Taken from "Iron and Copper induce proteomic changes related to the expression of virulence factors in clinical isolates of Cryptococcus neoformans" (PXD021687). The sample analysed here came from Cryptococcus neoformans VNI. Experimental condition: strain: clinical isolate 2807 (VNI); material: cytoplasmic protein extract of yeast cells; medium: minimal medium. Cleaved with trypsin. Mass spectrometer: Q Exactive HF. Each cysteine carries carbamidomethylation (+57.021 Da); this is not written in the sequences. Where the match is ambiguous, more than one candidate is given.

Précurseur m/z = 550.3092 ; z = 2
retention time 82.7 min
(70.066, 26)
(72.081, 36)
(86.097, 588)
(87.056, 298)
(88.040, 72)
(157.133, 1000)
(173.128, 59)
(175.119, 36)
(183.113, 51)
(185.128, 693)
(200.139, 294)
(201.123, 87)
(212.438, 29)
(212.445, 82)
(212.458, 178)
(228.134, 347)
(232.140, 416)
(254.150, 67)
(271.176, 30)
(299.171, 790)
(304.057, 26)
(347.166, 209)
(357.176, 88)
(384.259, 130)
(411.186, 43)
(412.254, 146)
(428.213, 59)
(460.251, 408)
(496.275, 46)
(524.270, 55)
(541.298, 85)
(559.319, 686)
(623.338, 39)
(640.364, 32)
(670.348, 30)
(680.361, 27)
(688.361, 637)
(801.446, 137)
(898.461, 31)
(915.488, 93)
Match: ALNLEVLDGR
Est. probability: 99%
Molecular formula: C47H82N14O16 | Precursor mass error: +0.5 ppm | Matched intensity: 90% | Bonds covered: 8 of 9 | Neutral mass: 1098.604 Da | Order taken from the database: A1-L2
Marked peaks:
(70.066, 26) "none"
(72.081, 36) "imm. V"
(86.097, 588) "imm. L/I"
(87.056, 298) "imm. N"
(88.040, 72) "imm. D"
(157.133, 1000) "a2"
(173.128, 59) "none"
(175.119, 36) "y1"
(183.113, 51) "none"
(185.128, 693) "b2"
(200.139, 294) "int. LN-28"
(201.123, 87) "none"
(212.438, 29) "none"
(212.445, 82) "none"
(212.458, 178) "none"
(228.134, 347) "int. LN"
(232.140, 416) "y2"
(254.150, 67) "none"
(271.176, 30) "a3"
(299.171, 790) "b3"
(304.057, 26) "none"
(347.166, 209) "y3"
(357.176, 88) "int. NLE"
(384.259, 130) "a4"
(411.186, 43) "none"
(412.254, 146) "b4"
(428.213, 59) "none"
(460.251, 408) "y4"
(496.275, 46) "none"
(524.270, 55) "b5-17"
(541.298, 85) "b5"
(559.319, 686) "y5"
(623.338, 39) "b6-17"
(640.364, 32) "b6"
(670.348, 30) "y6-18"
(680.361, 27) "none"
(688.361, 637) "y6"
(801.446, 137) "y7"
(898.461, 31) "y8-17"
(915.488, 93) "y8"